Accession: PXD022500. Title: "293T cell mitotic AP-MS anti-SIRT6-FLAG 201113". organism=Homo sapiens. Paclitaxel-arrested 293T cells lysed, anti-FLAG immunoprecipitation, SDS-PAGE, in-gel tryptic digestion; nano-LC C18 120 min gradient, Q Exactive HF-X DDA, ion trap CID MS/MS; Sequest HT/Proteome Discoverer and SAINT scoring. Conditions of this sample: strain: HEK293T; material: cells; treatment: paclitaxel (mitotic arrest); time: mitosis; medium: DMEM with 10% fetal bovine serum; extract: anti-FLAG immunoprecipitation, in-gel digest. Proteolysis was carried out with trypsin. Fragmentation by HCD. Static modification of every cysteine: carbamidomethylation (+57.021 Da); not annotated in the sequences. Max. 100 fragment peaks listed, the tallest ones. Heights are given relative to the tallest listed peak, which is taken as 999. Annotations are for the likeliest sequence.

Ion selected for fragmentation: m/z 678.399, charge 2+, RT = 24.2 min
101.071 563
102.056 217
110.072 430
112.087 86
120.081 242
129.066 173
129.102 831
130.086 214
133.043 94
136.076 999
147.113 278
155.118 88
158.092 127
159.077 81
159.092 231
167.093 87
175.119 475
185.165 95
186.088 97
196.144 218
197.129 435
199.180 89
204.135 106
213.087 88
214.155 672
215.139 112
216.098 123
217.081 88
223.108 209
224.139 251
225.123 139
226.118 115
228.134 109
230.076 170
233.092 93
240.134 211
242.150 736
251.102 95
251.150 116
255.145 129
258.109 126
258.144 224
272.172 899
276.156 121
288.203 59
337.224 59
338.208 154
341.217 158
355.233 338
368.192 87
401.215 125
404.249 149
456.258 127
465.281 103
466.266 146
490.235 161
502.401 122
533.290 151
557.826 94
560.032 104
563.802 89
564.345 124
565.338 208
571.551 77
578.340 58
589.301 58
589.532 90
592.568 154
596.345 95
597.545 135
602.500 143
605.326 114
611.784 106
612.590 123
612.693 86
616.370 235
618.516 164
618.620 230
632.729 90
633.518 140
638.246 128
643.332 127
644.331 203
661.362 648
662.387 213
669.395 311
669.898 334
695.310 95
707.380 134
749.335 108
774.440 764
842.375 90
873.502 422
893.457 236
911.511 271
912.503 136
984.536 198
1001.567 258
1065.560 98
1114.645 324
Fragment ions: {"147.113": "y1 +K", "276.156": "y2 +E", "404.249": "y3 +K", "533.290": "y4 +E", "774.440": "y6 +IQ", "873.502": "y7 +V", "1001.567": "y8 +Q", "1114.645": "y9 +L", "557.826": "y9^2", "242.150": "b2 +QL", "355.233": "b3 +L", "129.102": "y1-H2O", "130.086": "y1-NH3", "258.144": "y2-H2O", "644.331": "y5-NH3", "984.536": "y8-NH3", "224.139": "b2-H2O", "225.123": "b2-NH3", "337.224": "b3-H2O", "338.208": "b3-NH3", "465.281": "b4-H2O", "466.266": "b4-NH3", "564.345": "b5-H2O", "565.338": "b5-NH3", "596.345": "b10-H2O^2", "101.071": "a1", "214.155": "a2", "669.395": "precursor-H2O^2", "228.134": "int(QV)", "258.109": "int(QE)", "341.217": "int(LQV)", "102.056": "imm E", "669.898": "precursor-H2O^2 13C"}
ID: QLLQVIQEKEK [0.99]
Elemental formula: C60H106N16O19 | Calculated mass: 1354.7820 Da | Intensity explained: 44% | Protein's organism: Homo sapiens | Neutral mass: 1354.783 Da | Order not fixed by the main ion series: Q1-L2, I6-Q7